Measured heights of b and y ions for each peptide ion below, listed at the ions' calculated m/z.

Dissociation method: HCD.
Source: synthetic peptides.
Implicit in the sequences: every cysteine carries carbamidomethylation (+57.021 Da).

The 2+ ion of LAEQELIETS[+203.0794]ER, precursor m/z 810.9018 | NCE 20
175.119[4] y1+, 185.128[19] b2+, 304.162[14] y2+, 314.171[19] b3+, 442.230[24] b4+
571.272[59] b5+, 594.273[34] y3+, 654.320[10] y9++, 684.356[87] b6+, 695.321[44] y4+
797.440[100] b7+, 824.363[86] y5+, 926.483[41] b8+, 937.447[73] y6+, 1027.531[25] b9+
1050.531[46] y7+, 1179.574[24] y8+, 1307.633[10] y9+

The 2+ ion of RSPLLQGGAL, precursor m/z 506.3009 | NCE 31
132.102[59] y1+, 203.139[32] y2+, 260.160[8] y3+, 284.184[19] b5++, 317.182[8] y4+
348.214[22] b6++, 376.724[39] b7++, 405.235[12] b8++, 454.277[61] b4+, 567.361[69] b5+
695.420[52] b6+, 752.441[21] b7+, 809.463[100] b8+, 880.500[72] b9+

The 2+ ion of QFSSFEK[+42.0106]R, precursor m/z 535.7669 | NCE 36
175.119[20] y1+, 276.134[6] b2+, 311.171[6] y4++, 345.224[39] y2+, 354.687[2] y5++
474.267[37] y3+, 621.336[42] y4+, 708.367[38] y5+, 795.400[100] y6+, 942.468[14] y7+